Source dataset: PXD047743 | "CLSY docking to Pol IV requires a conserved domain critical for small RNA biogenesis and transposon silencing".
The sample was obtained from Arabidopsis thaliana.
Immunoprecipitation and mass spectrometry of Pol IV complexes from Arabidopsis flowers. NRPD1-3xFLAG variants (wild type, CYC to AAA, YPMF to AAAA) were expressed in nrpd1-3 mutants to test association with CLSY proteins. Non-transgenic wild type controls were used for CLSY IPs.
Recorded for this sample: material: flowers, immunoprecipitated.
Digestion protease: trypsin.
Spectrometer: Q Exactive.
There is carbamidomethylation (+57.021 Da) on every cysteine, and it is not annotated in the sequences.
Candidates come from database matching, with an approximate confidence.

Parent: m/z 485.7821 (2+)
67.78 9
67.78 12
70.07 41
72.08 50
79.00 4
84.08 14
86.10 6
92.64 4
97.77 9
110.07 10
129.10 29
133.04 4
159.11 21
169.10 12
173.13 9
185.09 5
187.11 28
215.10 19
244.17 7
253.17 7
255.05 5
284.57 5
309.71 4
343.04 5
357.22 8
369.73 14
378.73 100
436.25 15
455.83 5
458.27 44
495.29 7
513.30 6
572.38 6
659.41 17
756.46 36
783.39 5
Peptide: VDPSKVTPK, 0.99
Monoisotopic mass: 969.5495 Da
Precursor mass error: +0.2 ppm
Explained intensity: 66%
Bond coverage: 5 of 8
Order not fixed by the main ion series: K5-T7, P8-K9
Interpreted peaks:
mz,ion
378.73,y(7)²⁺
72.08,imm(V)
70.07,imm(P)
756.46,y(7)
129.10,y(1)-H2O
187.11,a(2)
215.10,b(2)
659.41,y(6)
436.25,y(8)²⁺
369.73,y(7)-H2O²⁺
84.08,imm(K-NH3)
244.17,y(2)
513.30,internal-PSKVT
572.38,y(5)
185.09,internal-PS